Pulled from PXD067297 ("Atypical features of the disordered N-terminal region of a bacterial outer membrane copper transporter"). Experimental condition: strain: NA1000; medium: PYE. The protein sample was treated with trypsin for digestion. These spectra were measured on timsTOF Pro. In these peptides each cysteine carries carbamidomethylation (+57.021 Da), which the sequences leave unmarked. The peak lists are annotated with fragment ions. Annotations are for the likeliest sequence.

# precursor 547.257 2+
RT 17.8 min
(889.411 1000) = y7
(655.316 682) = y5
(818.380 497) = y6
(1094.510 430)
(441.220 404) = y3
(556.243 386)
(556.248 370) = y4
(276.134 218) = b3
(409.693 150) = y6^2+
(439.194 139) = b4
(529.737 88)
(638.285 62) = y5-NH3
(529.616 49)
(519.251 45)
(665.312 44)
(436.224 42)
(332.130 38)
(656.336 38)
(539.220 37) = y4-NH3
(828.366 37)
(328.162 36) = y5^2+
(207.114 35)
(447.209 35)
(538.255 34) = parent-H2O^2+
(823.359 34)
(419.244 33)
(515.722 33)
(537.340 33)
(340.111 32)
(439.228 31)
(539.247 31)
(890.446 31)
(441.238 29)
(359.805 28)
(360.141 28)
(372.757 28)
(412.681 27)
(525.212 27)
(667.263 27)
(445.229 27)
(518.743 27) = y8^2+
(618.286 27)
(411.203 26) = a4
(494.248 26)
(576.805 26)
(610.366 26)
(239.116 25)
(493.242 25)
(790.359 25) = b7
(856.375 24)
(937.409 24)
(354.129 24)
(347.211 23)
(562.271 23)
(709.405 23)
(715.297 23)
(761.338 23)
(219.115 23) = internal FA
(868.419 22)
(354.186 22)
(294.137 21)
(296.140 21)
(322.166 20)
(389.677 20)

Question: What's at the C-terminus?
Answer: Arginine (R)

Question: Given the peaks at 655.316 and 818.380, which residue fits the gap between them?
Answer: Gap: 163.064 | Match: tyrosine (Y) | Residue mass: 163.063

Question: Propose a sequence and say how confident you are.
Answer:
* GFAYVDHER 99%